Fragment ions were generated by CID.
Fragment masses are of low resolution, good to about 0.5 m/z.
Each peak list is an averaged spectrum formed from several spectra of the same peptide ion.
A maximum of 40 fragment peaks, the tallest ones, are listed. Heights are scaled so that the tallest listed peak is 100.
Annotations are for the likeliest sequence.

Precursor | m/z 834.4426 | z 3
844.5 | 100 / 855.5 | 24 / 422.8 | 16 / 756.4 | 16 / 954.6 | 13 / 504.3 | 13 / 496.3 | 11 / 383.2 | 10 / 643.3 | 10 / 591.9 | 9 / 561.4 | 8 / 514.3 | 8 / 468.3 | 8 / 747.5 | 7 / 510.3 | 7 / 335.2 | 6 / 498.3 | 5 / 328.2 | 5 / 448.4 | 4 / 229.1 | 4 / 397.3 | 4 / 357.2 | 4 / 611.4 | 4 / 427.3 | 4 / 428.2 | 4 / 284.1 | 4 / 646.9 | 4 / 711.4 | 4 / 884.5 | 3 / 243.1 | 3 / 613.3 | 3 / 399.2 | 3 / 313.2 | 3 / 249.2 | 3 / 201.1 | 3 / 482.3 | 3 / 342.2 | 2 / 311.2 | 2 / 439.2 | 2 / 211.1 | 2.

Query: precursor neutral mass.
(m/z − 1.00728) × 3 = 2500.306 Da.

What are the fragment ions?
| m/z | ion |
|---|---|
| 335.2 | y(3) +STK |
| 448.4 | y(4) +L |
| 561.4 | y(5) +L |
| 747.5 | y(7) +AD |
| 844.5 | y(8) +P |
| 422.8 | y(8)^2+ |
| 504.3 | y(9)^2+ +Y |
| 229.1 | b(2) +EV |
| 514.3 | b(5) +GDI |
| 643.3 | b(6) +E |
| 756.4 | b(7) +I |
| 855.5 | b(8) +V |
| 954.6 | b(9) +V |
| 591.9 | b(11)^2+ +NN |
| 211.1 | b(2)-18 |
| 383.2 | b(4)-18 |
| 496.3 | b(5)-18 |
| 646.9 | b(13)-18^2+ |

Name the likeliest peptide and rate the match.
EVGDIEIVVNNAGAIYPADLLSTK
Estimated confidence: high

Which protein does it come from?
17-beta-hydroxysteroid dehydrogenase 13 (Hsd17b13, Q5M875), residues 110 to 133.

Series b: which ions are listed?
b2, b5, b6, b7, b8, b9 and b11.

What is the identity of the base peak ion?
The peak at m/z 844.5 comes from y(8), that is, the last 8 residues (PADLLSTK), charge 1+.

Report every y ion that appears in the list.
y3, y4, y5, y7, y8 and y9.